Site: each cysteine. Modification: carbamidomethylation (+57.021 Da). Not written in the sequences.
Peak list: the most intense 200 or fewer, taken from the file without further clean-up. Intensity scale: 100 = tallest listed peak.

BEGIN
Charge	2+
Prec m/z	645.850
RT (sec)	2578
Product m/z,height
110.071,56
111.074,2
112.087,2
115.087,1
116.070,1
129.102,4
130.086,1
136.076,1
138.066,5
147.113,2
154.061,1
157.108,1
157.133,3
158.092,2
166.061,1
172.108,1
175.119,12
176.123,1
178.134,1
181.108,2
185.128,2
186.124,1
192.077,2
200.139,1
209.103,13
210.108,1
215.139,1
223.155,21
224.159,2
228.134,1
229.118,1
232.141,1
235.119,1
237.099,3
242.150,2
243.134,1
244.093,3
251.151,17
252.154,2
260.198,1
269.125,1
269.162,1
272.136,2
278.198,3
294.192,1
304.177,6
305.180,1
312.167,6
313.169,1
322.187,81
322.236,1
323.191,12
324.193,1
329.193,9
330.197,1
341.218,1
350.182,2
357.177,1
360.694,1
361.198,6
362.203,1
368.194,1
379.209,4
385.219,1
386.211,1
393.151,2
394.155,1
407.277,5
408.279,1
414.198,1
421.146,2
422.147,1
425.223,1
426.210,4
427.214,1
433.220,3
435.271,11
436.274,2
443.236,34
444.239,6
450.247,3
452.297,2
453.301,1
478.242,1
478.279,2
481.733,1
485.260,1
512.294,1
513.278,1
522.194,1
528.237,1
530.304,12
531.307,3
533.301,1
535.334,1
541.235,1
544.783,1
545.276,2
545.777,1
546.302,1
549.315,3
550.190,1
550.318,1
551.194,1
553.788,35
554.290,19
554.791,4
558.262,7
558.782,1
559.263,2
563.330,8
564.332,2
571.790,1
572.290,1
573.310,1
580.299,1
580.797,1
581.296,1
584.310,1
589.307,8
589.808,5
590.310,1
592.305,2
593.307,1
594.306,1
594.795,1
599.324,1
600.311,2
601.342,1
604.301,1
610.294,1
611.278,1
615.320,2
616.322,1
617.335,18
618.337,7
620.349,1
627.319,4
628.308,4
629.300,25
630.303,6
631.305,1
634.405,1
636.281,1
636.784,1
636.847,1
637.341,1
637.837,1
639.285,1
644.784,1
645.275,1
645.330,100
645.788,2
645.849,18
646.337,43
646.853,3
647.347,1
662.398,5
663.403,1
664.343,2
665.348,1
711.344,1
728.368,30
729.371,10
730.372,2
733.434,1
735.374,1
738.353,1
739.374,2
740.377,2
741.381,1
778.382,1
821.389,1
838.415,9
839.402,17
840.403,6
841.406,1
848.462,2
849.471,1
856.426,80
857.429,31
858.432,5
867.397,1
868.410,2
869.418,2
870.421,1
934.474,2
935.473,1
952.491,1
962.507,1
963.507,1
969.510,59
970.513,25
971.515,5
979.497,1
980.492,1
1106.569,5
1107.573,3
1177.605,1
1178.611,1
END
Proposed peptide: IAHIQVADNPGR 99%
Theoretical neutral mass: 1289.6840 Da
Bonds covered: 11 of 11
Peak assignments: 175.119 -> y1 | 232.141 -> y2 | 329.193 -> y3 | 443.236 -> y4 | 558.262 -> y5 | 629.300 -> y6 | 728.368 -> y7 | 856.426 -> y8 | 969.510 -> y9 | 485.260 -> y9++ | 1106.569 -> y10 | 553.788 -> y10++ | 1177.605 -> y11 | 589.307 -> y11++ | 185.128 -> b2 | 322.187 -> b3 | 435.271 -> b4 | 563.330 -> b5 | 662.398 -> b6 | 733.434 -> b7 | 848.462 -> b8 | 962.507 -> b9 | 157.108 -> y1-H2O | 158.092 -> y1-NH3 | 312.167 -> y3-NH3 | 425.223 -> y4-H2O | 426.210 -> y4-NH3 | 541.235 -> y5-NH3 | 711.344 -> y7-NH3 | 838.415 -> y8-H2O | 839.402 -> y8-NH3 | 952.491 -> y9-NH3 | 544.783 -> y10-H2O++ | 545.276 -> y10-NH3++ | 580.299 -> y11-H2O++ | 580.797 -> y11-NH3++ | 304.177 -> b3-H2O | 546.302 -> b5-NH3 | 157.133 -> a2 | 294.192 -> a3 | 407.277 -> a4 | 535.334 -> a5 | 634.405 -> a6 | 636.847 -> prec-H2O++ | 637.341 -> prec-NH3++ | 645.849 -> prec++ | 181.108 -> int. AH-CO | 200.139 -> int. QV-CO | 209.103 -> int. AH | 223.155 -> int. HI-CO | 228.134 -> int. QV | 242.150 -> int. IQ | 251.151 -> int. HI | 269.125 -> int. NPG | 341.218 -> int. IQV | 379.209 -> int. HIQ | 414.198 -> int. QVAD | 450.247 -> int. AHIQ | 478.279 -> int. HIQV | 110.071 -> immonium H | 112.087 -> immonium R-NH3 | 111.074 -> immonium H 13C | 176.123 -> y1 13C | 210.108 -> int. AH 13C | 224.159 -> int. HI-CO 13C | 252.154 -> int. HI 13C | 305.180 -> b3-H2O 13C | 313.169 -> y3-NH3 13C | 323.191 -> b3 13C | 324.193 -> b3 13C2 | 330.197 -> y3 13C | 408.279 -> a4 13C | 427.214 -> y4-NH3 13C | 436.274 -> b4 13C | 444.239 -> y4 13C | 545.777 -> y10-NH3++ 13C | 554.290 -> y10++ 13C | 554.791 -> y10++ 13C2 | 559.263 -> y5 13C | 564.332 -> b5 13C | 581.296 -> y11-NH3++ 13C | 589.808 -> y11++ 13C | 590.310 -> y11++ 13C2 | 630.303 -> y6 13C | 631.305 -> y6 13C2 | 637.837 -> prec-NH3++ 13C | 663.403 -> b6 13C | 729.371 -> y7 13C | 730.372 -> y7 13C2 | 840.403 -> y8-NH3 13C | 841.406 -> y8-NH3 13C2 | 849.471 -> b8 13C | 857.429 -> y8 13C | 858.432 -> y8 13C2 | 963.507 -> b9 13C | 970.513 -> y9 13C | 971.515 -> y9 13C2 | 1107.573 -> y10 13C | 1178.611 -> y11 13C

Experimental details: Peptides were produced with trypsin as the protease. Precursors were fragmented using HCD; instrument: Orbitrap Exploris 480.